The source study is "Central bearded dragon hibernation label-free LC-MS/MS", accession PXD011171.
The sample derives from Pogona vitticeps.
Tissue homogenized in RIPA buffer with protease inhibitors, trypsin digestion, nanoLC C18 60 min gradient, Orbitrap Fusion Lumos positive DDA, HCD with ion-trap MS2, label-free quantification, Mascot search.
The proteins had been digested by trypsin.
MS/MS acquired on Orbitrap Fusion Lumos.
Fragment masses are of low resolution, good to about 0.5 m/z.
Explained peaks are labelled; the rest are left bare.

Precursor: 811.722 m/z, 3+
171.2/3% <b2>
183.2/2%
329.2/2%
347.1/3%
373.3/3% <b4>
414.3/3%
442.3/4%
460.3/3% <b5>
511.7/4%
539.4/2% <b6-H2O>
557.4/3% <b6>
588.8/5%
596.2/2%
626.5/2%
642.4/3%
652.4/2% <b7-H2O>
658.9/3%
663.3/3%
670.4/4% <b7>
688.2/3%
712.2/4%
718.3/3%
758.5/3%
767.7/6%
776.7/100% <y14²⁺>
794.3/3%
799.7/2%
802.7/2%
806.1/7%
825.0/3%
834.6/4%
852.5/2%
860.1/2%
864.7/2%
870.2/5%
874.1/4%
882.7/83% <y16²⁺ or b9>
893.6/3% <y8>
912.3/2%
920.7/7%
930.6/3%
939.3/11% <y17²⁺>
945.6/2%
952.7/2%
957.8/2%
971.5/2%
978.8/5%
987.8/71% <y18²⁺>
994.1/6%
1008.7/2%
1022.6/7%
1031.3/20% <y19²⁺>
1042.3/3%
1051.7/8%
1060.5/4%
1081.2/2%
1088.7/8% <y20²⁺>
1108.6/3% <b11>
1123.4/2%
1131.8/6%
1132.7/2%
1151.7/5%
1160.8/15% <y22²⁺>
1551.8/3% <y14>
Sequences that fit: {"IGSDSPLPDPETSDEVGTSFRAR": "99%"}
Elemental formula: C102H161N29O40
Calculated monoisotopic mass: 2432.1456 Da
Bonds covered: 10 of 22
Protein match: Bcl2-associated agonist of cell death isoform X1 (BAD, A0ABM5F422)
Location: 52-74
Taxon: Pogona vitticeps
Neutral mass: 2432.144 Da
Order not fixed by the main ion series: P8-D9, P10-E11, T12-E15, V16-R23